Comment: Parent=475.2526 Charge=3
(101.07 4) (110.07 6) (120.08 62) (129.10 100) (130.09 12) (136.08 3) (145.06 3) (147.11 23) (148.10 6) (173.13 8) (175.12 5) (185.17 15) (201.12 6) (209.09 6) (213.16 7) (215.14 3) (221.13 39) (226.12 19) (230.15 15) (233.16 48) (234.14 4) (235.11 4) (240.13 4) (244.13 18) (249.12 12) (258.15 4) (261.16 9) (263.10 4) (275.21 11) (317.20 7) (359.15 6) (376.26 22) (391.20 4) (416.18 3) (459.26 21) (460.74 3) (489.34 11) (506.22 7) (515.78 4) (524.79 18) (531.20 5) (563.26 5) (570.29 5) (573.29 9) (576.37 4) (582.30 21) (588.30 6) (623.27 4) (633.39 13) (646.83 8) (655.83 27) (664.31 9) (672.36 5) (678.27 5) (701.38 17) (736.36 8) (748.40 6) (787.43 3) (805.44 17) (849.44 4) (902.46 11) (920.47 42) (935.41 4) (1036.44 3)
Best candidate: LFDKN[+0.9840]GDGSITKK, near certain, 99%
PTMs: deamidation on N5
Elemental formula: C62H102N16O22
Theoretical neutral mass: 1422.7355 Da
Share of listed intensity explained: 72%
Order not shown by the fragments: G6-D7
What each peak is:
y1-H2O 129.10
Imm-F 120.08
a2 233.16
y9 920.47
y12^2+ 655.83
y1 147.11
y3 376.26
y11^2+ 582.30
y10^2+ 524.79
b4-NH3^2+ 244.13
y8 805.44
int TK 230.15
y6 633.39
y1-NH3 130.09
y4 489.34
y2 275.21
y9-H2O 902.46
b2 261.16
y11-H2O^2+ 573.29
int SI-CO 173.13
y12-H2O^2+ 646.83
y6^2+ 317.20
int FDKN[+0.9840] 506.22
int SI 201.12
int DKN[+0.9840] 359.15
int FD 263.10
int GSI 258.15
b9 935.41
y10-H2O^2+ 515.78
int FD-CO 235.11
int FDK 391.20
y5 576.37
int GSI-H2O 240.13
int IT 215.14
int GS 145.06
b8-NH3^2+ 416.18
y8-H2O 787.43
y9^2+ 460.74

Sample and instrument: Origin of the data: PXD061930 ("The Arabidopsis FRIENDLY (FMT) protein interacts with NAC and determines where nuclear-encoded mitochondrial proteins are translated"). Taxonomy: Arabidopsis thaliana. The study asks which proteins are near the Arabidopsis FRIENDLY (FMT) protein during translation, using TurboID proximity labelling. Seedlings expressing Turbo-FMT or the Turbo-YFP control were labelled with biotin, with or without prior cycloheximide to block translation. Biotinylated proteins were purified and identified by LC-MS/MS. Conditions of this sample: material: seedlings; time: 8 days growth, 6 h biotin labelling; medium: liquid medium; extract: streptavidin-purified biotinylated proteins, on-bead trypsin digest. Protease for the digest: trypsin. Acquisition was done on Q Exactive Plus.